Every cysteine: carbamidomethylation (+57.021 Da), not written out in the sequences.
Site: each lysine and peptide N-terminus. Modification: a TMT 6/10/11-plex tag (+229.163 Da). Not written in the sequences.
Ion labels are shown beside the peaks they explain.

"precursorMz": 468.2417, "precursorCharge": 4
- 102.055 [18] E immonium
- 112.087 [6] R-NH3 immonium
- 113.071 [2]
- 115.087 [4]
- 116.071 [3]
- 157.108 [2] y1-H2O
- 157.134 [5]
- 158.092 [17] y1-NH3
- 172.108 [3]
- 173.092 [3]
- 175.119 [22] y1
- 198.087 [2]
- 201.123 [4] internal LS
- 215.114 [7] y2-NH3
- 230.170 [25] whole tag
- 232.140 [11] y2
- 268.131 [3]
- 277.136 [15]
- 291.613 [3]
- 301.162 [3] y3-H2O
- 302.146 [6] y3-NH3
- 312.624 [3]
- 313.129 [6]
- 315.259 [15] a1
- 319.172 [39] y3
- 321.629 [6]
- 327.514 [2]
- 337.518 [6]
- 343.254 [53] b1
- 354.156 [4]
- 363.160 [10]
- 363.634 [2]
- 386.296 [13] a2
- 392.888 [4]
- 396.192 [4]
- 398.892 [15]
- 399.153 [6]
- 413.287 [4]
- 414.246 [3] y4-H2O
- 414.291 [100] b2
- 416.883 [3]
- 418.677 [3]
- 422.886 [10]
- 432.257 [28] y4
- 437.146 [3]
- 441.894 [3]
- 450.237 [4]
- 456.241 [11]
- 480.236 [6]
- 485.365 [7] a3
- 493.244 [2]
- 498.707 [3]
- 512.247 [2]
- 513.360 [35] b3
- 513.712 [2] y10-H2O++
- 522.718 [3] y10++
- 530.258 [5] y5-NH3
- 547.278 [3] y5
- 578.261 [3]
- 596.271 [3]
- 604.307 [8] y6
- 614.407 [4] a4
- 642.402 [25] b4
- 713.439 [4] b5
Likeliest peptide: LAVEALSSLDGDLSGR with a calcium ion in place of two protons (+37.947 Da) (unlocalised), 0.90
Organism: Mus musculus

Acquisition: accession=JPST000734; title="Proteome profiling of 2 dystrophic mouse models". Sampled organism(s): Mus musculus. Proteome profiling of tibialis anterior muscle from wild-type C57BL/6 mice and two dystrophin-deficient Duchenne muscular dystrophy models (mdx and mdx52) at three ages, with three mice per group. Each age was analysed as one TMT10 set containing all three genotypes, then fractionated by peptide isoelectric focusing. Sample conditions: strain: C57BL/6 background; material: tibialis anterior muscle; health: mixed: healthy and Duchenne muscular dystrophy models; time: 16 weeks of age; multiplexed genotypes: wild type, mdx, mdx52 (3 mice each); fraction: IEF fraction 14. The proteins were cleaved with trypsin. The spectra come from Q Exactive, and fragmentation was by HCD.